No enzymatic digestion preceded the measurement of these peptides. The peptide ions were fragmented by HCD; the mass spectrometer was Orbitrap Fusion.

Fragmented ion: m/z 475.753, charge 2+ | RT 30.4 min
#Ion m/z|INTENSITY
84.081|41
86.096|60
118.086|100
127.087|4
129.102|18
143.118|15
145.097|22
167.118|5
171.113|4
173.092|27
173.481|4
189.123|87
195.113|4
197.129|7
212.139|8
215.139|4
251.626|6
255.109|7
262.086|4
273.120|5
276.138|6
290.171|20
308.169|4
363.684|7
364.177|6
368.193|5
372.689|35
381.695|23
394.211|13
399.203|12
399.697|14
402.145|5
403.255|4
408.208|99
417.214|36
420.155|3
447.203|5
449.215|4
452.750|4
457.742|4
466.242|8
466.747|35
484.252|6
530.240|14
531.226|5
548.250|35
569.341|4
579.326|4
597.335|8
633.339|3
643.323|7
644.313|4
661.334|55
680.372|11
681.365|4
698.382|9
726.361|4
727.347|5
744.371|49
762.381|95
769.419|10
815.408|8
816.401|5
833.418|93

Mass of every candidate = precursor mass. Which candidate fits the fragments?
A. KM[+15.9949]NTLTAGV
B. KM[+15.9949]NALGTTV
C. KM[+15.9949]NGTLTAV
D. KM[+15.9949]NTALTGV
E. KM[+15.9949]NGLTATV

Result: C, KM[+15.9949]NGTLTAV. Series b and y, matched ions: 4 for A, 4 for B, 12 for C, 4 for D and 7 for E.

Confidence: confident
Explained peaks: 84.081 = Imm-K-NH3, 86.096 = Imm-L/I, 118.086 = y1, 145.097 = TA-CO internal, 171.113 = y2-H2O, 173.092 = TA internal, 189.123 = y2, 197.129 = TL-H2O internal, 212.139 = b2-CH4SO, 215.139 = TL internal, 255.109 = NGT-H2O internal, 262.086 = M[+15.9949]N internal, 273.120 = NGT internal, 276.138 = b2, 290.171 = y3, 372.689 = b7-H2O²⁺, 381.695 = b7²⁺, 403.255 = y4, 408.208 = b8-H2O²⁺, 417.214 = b8²⁺, 420.155 = M[+15.9949]NGT internal, 447.203 = b4, 466.747 = precursor-H2O²⁺, 484.252 = b5-CH4SO, 530.240 = b5-H2O, 531.226 = b5-NH3, 548.250 = b5, 597.335 = b6-CH4SO, 633.339 = a6, 643.323 = b6-H2O, 644.313 = b6-NH3, 661.334 = b6, 698.382 = b7-CH4SO, 744.371 = b7-H2O, 762.381 = b7, 769.419 = b8-CH4SO, 815.408 = b8-H2O, 833.418 = b8